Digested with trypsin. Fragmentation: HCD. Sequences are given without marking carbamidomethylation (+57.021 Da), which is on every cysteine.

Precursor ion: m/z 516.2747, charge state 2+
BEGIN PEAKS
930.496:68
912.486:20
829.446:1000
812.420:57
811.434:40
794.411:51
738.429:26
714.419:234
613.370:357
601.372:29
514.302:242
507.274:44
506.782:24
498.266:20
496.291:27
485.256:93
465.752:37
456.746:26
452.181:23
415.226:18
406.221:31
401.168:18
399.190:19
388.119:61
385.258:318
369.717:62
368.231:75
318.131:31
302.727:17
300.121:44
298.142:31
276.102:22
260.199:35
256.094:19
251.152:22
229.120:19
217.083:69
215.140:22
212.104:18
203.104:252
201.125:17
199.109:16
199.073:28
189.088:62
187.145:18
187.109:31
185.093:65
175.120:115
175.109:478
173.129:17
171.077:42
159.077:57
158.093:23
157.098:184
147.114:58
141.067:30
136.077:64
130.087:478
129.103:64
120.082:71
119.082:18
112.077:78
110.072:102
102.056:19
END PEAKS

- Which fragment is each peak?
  [(102.056, "imm(E)"), (158.093, "y(1)-NH3"), (173.129, "int TV-CO"), (175.109, "a(2)"), (175.120, "y(1)"), (185.093, "b(2)-H2O"), (189.088, "int TN(+0.98)-CO"), (199.073, "int TN(+0.98)-H2O"), (201.125, "int TV"), (203.104, "b(2)"), (217.083, "int TN(+0.98)"), (229.120, "int VE"), (300.121, "b(3)-H2O"), (318.131, "b(3)"), (368.231, "y(3)-NH3"), (385.258, "y(3)"), (401.168, "b(4)-H2O"), (406.221, "y(7)-H2O 2+"), (415.226, "y(7) 2+"), (456.746, "y(8)-H2O 2+"), (465.752, "y(8) 2+"), (496.291, "y(4)-H2O"), (507.274, "prec-H2O 2+"), (514.302, "y(4)"), (613.370, "y(5)"), (714.419, "y(6)"), (811.434, "y(7)-H2O"), (812.420, "y(7)-NH3"), (829.446, "y(7)"), (912.486, "y(8)-H2O"), (930.496, "y(8)")]

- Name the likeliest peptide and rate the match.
  TTN(+0.98)TVEPLR - 99%

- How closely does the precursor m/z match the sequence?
  With a calculated m/z of 516.2720, the error comes to +5.2 ppm.

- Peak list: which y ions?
  y1, y3, y4, y5, y6, y7 and y8.

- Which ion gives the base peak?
  Identity of m/z 829.446: y(7) - the last 7 residues (NTVEPLR), charge 1+.

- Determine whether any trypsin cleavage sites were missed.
  None present.